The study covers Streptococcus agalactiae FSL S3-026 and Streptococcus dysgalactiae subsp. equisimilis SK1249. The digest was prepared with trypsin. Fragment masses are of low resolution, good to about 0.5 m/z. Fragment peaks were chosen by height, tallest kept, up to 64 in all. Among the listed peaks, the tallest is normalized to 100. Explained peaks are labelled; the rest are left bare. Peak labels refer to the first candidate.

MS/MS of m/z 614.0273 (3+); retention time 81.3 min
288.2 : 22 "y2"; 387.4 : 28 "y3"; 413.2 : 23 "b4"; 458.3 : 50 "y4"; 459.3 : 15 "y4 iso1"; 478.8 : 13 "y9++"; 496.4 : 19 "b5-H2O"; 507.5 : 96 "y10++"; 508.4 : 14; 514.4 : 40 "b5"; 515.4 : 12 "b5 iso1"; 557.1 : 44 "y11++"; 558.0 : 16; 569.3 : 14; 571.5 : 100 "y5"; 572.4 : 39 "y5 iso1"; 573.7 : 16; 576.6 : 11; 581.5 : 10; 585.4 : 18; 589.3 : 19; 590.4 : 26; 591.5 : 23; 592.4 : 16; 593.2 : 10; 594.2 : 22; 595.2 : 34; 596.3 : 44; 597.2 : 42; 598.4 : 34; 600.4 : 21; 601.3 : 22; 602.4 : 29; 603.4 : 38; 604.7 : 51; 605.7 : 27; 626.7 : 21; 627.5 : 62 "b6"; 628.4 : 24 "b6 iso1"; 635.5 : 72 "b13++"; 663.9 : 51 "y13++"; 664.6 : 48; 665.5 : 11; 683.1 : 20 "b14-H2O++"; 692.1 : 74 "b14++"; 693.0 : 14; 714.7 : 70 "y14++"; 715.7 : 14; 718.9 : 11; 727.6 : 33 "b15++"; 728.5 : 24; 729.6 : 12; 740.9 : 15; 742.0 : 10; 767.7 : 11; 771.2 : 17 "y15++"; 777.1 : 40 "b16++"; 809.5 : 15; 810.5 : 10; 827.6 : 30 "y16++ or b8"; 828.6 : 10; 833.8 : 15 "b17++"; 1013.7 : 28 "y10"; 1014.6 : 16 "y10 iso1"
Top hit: ADLLTLTVGGNDVLAVIR 0.99
PTMs: none | Molecular formula: C81H142N22O26 | Calculated monoisotopic mass: 1839.0466 Da | Intensity explained: 57% | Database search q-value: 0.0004 | Measured neutral mass: 1839.060 Da | Order not shown by the fragments: A1-L3, G10-V13